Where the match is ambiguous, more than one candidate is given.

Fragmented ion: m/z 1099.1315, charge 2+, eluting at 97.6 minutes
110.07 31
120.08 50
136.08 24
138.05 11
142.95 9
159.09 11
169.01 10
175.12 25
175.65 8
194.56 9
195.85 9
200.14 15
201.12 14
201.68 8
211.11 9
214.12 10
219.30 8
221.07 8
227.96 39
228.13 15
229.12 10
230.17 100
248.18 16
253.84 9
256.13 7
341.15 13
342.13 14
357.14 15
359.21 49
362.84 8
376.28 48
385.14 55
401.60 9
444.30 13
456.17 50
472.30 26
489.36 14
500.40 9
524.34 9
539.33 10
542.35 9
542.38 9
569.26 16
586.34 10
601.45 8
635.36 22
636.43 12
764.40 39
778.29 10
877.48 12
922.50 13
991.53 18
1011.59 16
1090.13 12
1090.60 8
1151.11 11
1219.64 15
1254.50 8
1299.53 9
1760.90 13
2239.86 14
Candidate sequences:
1) [TMT6plex]-EIYELNLDTQLFLK[TMT6plex]	very strong
Molecular formula: C97[13C]8H167N19[15N]2O29
Calculated monoisotopic mass: 2196.2448 Da
Precursor mass error: +1.7 ppm
Backbone bonds with an ion: 10 of 13
Protein match: Karst, isoform E (kst, A8JNJ6)
Residues the ladder does not order: L7-D8, T9-L11
What each peak is:
- 120.08: imm. F
- 136.08: imm. Y
- 230.17: whole tag
- 359.21: b1
- 376.28: y1
- 444.30: a2
- 472.30: b2
- 489.36: y2
- 635.36: b3
- 636.43: y3
- 764.40: b4
- 877.48: b5
- 991.53: b6
- 1090.13: precursor-H2O++
- 1219.64: b8

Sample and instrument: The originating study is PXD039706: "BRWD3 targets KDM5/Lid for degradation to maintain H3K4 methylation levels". Sample: Drosophila melanogaster. Sample details: material: embryos; time: 18-24 h after egg laying; extract: anti-HA immunoprecipitation; mixed conditions: BRWD3-HA IP and Oregon-R control IP, 3 replicates each. Proteins were subjected to digestion with trypsin. Acquired on Orbitrap Fusion with HCD.